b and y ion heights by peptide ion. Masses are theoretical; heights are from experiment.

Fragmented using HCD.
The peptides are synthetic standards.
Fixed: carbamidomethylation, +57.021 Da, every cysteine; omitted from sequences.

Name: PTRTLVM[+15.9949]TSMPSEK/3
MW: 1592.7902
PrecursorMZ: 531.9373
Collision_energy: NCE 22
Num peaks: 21
147.113 12 y1
276.155 5 y2
285.174 5 b5++
334.708 39 b6++
390.184 6 y7++
408.226 100 b7++
458.750 25 b8++
460.240 49 y4
463.702 28 y8++
502.266 23 b9++
513.236 6 y9++
569.341 18 b5
591.281 35 y5
659.828 34 b12++
668.409 47 b6
678.313 37 y6
698.352 18 y12++
748.876 32 y13++
779.360 75 y7
815.444 5 b7
926.396 18 y8

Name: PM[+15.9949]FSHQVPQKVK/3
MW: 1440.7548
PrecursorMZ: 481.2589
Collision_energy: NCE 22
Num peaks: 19
147.113 8 y1
245.095 8 b2
246.181 1 y2
300.197 15 y5++
308.631 8 b5++
349.732 2 y6++
372.660 84 b6++
413.761 10 y7++
422.195 98 b7++
525.806 2 y9++
598.798 6 b10++
599.388 100 y5
616.255 14 b5
648.332 17 b11++
672.858 16 y11++
698.456 17 y6
744.313 5 b6
826.515 4 y7
843.382 9 b7

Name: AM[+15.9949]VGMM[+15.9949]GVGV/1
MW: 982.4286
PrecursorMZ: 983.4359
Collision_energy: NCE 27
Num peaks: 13
219.080 3 b2
318.148 3 b3
375.170 11 b4
478.233 30 y5
506.210 15 b5
609.273 9 y6
653.246 42 b6
666.295 16 y7
710.267 31 b7
765.363 37 y8
809.335 100 b8
866.357 19 b9
912.399 5 y9

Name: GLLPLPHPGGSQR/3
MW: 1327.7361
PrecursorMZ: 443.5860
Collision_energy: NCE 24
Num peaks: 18
171.113 18 b2
175.119 1 y1
284.197 8 b3
301.156 8 y6++
303.178 1 y2
369.686 5 y7++
390.210 1 y3
418.212 75 y8++
447.231 1 y4
474.754 8 y9++
504.252 2 y5
523.281 100 y10++
579.823 18 y11++
601.305 38 y6
728.445 1 b7
738.364 3 y7
835.417 17 y8
948.501 1 y9

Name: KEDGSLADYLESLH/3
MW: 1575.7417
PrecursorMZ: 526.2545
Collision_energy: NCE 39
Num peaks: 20
156.077 100 y1
258.145 4 b2
269.161 15 y2
299.663 1 y5++
315.658 1 b6++
351.177 1 b7++
356.193 19 y3
373.172 9 b3
430.193 2 b4
485.235 24 y4
517.225 15 b5
574.285 1 y10++
598.320 15 y5
630.309 18 b6
701.346 5 b7
761.383 3 y6
816.373 18 b8
876.410 2 y7
947.447 1 y8
979.437 2 b9

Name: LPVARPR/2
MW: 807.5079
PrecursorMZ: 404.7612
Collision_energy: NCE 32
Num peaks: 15
175.119 3 y1
211.144 4 b2
250.159 1 y4++
272.172 4 y2
299.693 2 y5++
310.213 1 b3
317.705 1 b6++
348.219 100 y6++
381.250 1 b4
428.273 1 y3
499.310 6 y4
537.351 1 b5
598.378 9 y5
634.404 1 b6
695.431 9 y6